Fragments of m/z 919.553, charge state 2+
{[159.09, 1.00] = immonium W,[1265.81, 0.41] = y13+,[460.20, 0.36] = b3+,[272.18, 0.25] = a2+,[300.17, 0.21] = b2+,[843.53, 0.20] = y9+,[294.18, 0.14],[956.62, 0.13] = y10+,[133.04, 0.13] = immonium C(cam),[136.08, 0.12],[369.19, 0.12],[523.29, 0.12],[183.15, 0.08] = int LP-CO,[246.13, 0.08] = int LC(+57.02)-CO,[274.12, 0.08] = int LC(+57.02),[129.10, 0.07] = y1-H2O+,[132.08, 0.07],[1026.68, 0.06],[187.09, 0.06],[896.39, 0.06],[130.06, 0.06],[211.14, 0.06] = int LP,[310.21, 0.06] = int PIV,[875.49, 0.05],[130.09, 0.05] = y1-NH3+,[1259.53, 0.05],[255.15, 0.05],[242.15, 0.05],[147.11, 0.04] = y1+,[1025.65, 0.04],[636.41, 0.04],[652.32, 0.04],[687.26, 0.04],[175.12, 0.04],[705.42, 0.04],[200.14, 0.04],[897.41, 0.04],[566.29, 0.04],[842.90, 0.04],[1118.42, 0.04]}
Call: WLC(+57.02)LPIVIGGVILASVK
Confidence in the match: very likely
PTMs: carbamidomethylation on C3 | Calculated mass: 1837.0899 Da | Bonds covered: 6 of 16 | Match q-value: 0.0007 | Taxon: Phaeodactylum tricornutum | Neutral mass: 1837.091 Da

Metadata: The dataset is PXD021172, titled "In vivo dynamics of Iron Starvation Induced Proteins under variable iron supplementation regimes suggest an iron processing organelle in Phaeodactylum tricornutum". The sample under study is from Phaeodactylum tricornutum. The sample: material: cells. Digestion was done with trypsin. Source instrument: Q Exactive Plus.